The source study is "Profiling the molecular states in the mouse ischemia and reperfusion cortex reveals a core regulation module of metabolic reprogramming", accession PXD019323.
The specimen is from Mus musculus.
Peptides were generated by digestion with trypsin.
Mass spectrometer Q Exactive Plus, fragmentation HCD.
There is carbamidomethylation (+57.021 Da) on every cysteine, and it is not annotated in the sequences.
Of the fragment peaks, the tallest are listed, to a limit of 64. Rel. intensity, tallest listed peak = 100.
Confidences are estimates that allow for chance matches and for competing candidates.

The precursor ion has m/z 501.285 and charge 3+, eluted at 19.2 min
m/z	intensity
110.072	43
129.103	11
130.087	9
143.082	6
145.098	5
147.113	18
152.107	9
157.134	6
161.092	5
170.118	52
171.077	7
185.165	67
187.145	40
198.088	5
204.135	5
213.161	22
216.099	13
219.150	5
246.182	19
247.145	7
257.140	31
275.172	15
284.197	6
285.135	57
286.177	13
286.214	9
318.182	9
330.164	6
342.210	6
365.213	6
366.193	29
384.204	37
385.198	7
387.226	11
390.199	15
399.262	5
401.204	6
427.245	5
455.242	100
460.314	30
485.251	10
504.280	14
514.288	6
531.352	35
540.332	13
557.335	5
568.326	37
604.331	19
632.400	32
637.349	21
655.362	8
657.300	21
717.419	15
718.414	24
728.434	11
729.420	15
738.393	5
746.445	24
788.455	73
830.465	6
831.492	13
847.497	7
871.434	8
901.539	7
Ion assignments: 455.24 b4 | 285.14 b2 | 110.07 immonium H | 568.33 b5 | 384.20 b3 | 531.35 y4 | 632.40 y5 | 257.14 a2 | 460.31 y3 | 366.19 b3-H2O | 746.45 y6 | 637.35 b6-H2O | 246.18 y2 | 147.11 y1 | 729.42 y6-NH3 | 286.18 internal-AK[hydroxyisobutyryl] | 540.33 a5 | 216.10 internal-TN | 129.10 y1-H2O | 387.23 internal-TAK[hydroxyisobutyryl] | 728.43 y6-H2O | 318.18 internal-FVA | 130.09 y1-NH3 | 655.36 b6 | 247.15 internal-FV | 847.50 y7 | 830.47 y7-NH3 | 284.20 internal-VAL | 365.21 y6-NH3++ | 427.25 a4 | 219.15 internal-FV-CO | 198.09 internal-TN-H2O | 738.39 b7-H2O
Peptide: HFVALSTNTAK[hydroxyisobutyryl]VK
Reliability: fairly confident
Modified residues: hydroxyisobutyrylation on K11
Molecular formula: C68H112N18O20
Explained intensity: 57%
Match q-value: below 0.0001
Neutral mass: 1500.833 Da
Order taken from the database: H1-F2